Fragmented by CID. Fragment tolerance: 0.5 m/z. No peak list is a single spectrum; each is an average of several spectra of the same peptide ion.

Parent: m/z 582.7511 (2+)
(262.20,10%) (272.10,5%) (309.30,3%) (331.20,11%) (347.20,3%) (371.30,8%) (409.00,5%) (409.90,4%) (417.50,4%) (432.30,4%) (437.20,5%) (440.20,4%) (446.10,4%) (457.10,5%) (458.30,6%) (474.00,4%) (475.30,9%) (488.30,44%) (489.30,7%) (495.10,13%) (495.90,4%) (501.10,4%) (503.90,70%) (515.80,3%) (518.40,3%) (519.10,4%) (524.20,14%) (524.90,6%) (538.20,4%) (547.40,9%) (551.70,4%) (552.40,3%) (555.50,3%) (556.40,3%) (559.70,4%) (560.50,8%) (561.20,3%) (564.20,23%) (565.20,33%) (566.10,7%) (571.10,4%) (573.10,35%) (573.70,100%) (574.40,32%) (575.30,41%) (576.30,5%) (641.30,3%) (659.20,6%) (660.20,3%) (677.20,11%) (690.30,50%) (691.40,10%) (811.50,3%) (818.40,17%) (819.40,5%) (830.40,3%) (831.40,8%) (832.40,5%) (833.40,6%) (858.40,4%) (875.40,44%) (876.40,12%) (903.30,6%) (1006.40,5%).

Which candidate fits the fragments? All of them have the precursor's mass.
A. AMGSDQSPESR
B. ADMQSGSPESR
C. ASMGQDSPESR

(C)
A count of matched b and y ions gives 9 for A, 8 for B and 14 for C.

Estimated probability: 99%
Fragment matches: y2 at 262.20, y4 at 488.30, y5 at 575.30, y6 at 690.30, y7 at 818.40, y8 at 875.40, y9 at 1006.40, y9²⁺ at 503.90, y10²⁺ at 547.40, b4 at 347.20, b5 at 475.30, b7 at 677.20, b9 at 903.30, y8-NH3 at 858.40, b3-H2O at 272.10, b7-H2O at 659.20, p-H2O²⁺ at 573.70, y4 isotope at 489.30, y5 isotope at 576.30, y6 isotope at 691.40, y7 isotope at 819.40, y8 isotope at 876.40